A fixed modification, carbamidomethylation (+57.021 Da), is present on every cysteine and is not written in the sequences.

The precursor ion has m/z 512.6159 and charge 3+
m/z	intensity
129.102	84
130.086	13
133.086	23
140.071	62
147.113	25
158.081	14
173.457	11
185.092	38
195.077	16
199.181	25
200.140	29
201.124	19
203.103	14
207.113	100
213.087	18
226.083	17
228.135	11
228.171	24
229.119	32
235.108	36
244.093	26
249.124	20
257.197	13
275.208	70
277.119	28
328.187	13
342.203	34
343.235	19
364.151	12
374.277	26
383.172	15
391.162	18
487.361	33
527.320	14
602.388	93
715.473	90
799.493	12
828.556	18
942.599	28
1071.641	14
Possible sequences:
  ETSFENIIDLVKK (99%)
PTMs: none; Calculated monoisotopic mass: 1534.8243 Da; Intensity explained: 52%; Bond coverage: 9 of 12; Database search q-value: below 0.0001; Precursor neutral mass: 1534.826 Da
Annotated peaks: 129.102 y1-H2O, 130.086 y1-NH3, 147.113 y1, 203.103 a2, 213.087 b2-H2O, 257.197 y2-H2O, 275.208 y2, 328.187 int DLV, 342.203 int IID, 364.151 int SFE, 374.277 y3, 391.162 int FEN, 487.361 y4, 527.320 y9-H2O(2+), 602.388 y5, 715.473 y6, 828.556 y7, 942.599 y8, 1071.641 y9

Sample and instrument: The biological source of the sample is Fusobacterium nucleatum subsp. nucleatum ATCC 23726. Recorded for this sample: strain: ATCC 23726; material: cells; genome: NZ_CP028109.1. Cleavage enzyme: trypsin. Fragment spectra were generated by HCD and measured on Orbitrap Fusion.